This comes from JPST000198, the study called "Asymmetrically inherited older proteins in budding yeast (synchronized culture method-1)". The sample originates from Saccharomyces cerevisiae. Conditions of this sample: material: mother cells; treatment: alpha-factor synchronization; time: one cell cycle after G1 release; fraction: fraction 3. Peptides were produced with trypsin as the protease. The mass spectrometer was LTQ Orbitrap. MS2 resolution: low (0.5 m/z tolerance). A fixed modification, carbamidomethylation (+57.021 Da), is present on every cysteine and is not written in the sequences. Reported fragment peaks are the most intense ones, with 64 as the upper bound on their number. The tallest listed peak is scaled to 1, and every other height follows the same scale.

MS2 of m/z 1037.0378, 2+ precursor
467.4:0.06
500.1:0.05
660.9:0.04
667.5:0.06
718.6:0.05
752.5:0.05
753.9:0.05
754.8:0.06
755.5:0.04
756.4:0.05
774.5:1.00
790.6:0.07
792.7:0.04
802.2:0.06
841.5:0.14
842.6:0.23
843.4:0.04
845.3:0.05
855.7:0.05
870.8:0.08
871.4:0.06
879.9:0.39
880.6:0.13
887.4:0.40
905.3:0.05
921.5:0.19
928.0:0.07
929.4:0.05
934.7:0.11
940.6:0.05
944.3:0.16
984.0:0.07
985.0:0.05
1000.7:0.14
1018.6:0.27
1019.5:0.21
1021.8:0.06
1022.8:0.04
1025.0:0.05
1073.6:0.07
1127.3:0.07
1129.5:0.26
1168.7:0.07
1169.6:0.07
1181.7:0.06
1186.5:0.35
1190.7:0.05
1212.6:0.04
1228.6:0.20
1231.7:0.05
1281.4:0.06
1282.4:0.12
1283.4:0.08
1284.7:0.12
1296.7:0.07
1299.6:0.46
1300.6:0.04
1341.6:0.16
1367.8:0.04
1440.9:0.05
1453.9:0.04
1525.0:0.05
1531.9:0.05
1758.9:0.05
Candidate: AFNGDQVIVELLPQSEWK
Certainty: 0.99
PTMs: none
Calculated monoisotopic mass: 2072.0579 Da
Precursor mass error: +1.5 ppm
Share of listed intensity explained: 50%
Bonds covered: 9 of 17
Order not shown by the fragments: A1-F2, N3-G4, D5-Q6, P13-K18
What each peak is:
467.4:0.06 "unassigned"
500.1:0.05 "unassigned"
660.9:0.04 "unassigned"
667.5:0.06 "unassigned"
718.6:0.05 "unassigned"
752.5:0.05 "unassigned"
753.9:0.05 "unassigned"
754.8:0.06 "unassigned"
755.5:0.04 "unassigned"
756.4:0.05 "y6-H2O+"
774.5:1.00 "y6+"
790.6:0.07 "unassigned"
792.7:0.04 "unassigned"
802.2:0.06 "unassigned"
841.5:0.14 "unassigned"
842.6:0.23 "y14++"
843.4:0.04 "unassigned"
845.3:0.05 "b8+"
855.7:0.05 "unassigned"
870.8:0.08 "unassigned"
871.4:0.06 "unassigned"
879.9:0.39 "unassigned"
880.6:0.13 "unassigned"
887.4:0.40 "y7+"
905.3:0.05 "unassigned"
921.5:0.19 "unassigned"
928.0:0.07 "y16++"
929.4:0.05 "unassigned"
934.7:0.11 "unassigned"
940.6:0.05 "unassigned"
944.3:0.16 "b9+"
984.0:0.07 "unassigned"
985.0:0.05 "unassigned"
1000.7:0.14 "y8+"
1018.6:0.27 "unassigned"
1019.5:0.21 "unassigned"
1021.8:0.06 "unassigned"
1022.8:0.04 "unassigned"
1025.0:0.05 "unassigned"
1073.6:0.07 "b10+"
1127.3:0.07 "unassigned"
1129.5:0.26 "y9+"
1168.7:0.07 "b11-H2O+"
1169.6:0.07 "unassigned"
1181.7:0.06 "unassigned"
1186.5:0.35 "b11+"
1190.7:0.05 "unassigned"
1212.6:0.04 "unassigned"
1228.6:0.20 "y10+"
1231.7:0.05 "unassigned"
1281.4:0.06 "unassigned"
1282.4:0.12 "unassigned"
1283.4:0.08 "unassigned"
1284.7:0.12 "unassigned"
1296.7:0.07 "unassigned"
1299.6:0.46 "b12+"
1300.6:0.04 "b12+ isotope"
1341.6:0.16 "y11+"
1367.8:0.04 "unassigned"
1440.9:0.05 "y12+"
1453.9:0.04 "unassigned"
1525.0:0.05 "unassigned"
1531.9:0.05 "unassigned"
1758.9:0.05 "unassigned"